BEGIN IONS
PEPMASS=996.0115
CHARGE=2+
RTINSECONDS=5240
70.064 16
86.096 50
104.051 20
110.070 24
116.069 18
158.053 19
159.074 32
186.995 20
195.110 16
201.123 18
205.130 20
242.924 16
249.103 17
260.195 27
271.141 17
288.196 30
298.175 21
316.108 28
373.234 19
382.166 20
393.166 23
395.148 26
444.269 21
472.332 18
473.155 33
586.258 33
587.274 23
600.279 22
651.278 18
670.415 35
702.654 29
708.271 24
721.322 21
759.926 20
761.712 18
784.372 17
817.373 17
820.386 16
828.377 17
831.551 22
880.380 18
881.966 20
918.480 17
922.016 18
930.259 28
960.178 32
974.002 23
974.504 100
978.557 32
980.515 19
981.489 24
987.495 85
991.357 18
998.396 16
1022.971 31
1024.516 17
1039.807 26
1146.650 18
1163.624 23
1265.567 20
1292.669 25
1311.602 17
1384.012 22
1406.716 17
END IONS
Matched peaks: none
Best candidate: no peptide assigned

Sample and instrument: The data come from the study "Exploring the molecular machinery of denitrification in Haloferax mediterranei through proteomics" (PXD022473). The sample was taken from Haloferax mediterranei ATCC 33500. The sample: strain: R-4 (ATCC 33500); material: membrane fraction (detergent micelles); genotype: wild type; treatment: anaerobic with 50 mM nitrate (denitrifying); time: 6 days anaerobic incubation; medium: 20% salt water with 0.5% yeast extract; extract: Triton X-100 solubilised membrane proteins; method: reversed-phase peptide LC, positive ESI QTOF, Auto MS/MS. Protein digestion was performed with trypsin. Fragmented by CID.